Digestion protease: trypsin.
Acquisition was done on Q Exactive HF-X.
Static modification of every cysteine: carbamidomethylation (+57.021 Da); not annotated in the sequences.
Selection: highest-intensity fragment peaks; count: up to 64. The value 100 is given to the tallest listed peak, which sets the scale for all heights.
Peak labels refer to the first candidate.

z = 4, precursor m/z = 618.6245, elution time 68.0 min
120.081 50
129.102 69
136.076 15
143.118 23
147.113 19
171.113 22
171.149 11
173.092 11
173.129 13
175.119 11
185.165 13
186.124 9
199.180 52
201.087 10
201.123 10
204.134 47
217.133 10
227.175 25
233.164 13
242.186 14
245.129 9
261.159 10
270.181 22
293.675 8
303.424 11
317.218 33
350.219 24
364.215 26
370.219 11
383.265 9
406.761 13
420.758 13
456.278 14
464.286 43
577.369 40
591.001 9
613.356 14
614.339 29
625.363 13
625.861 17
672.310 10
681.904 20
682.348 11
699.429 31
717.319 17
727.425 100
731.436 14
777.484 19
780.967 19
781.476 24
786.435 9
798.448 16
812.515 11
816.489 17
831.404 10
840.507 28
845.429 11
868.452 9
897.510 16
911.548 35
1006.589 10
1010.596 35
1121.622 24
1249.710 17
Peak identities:
F immonium: 120.081
y1-H2O: 129.102
internal AV-CO: 143.118
y1: 147.113
internal AV: 171.113
internal SI-CO: 173.129
a2: 186.124
internal LI-CO: 199.180
internal SI: 201.123
y2: 204.134
internal PF-CO: 217.133
internal LI: 227.175
internal FL-CO: 233.164
internal LK: 242.186
internal PF: 245.129
internal FL: 261.159
internal AVV: 270.181
y3: 317.218
b6++: 364.215
b3: 370.219
internal IAVV: 383.265
b7++: 420.758
b8++: 456.278
y4: 464.286
y5: 577.369
b5: 614.339
y11++: 625.363
y11++ isotope: 625.861
y12++: 681.904
a6: 699.429
b6: 727.425
y13++: 731.436
y7: 777.484
y14++: 780.967
a7: 812.515
y15++: 816.489
b7: 840.507
b8: 911.548
y9: 1006.589
y10: 1121.622
y11: 1249.710
Best hit: VNRPFLIAVVLKDTQSIIFLGK (confidence 0.99)
Molecular formula: C117H195N29O29
Calculated monoisotopic mass: 2470.4676 Da
Precursor error: +0.5 ppm
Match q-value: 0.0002
Measured neutral mass: 2470.469 Da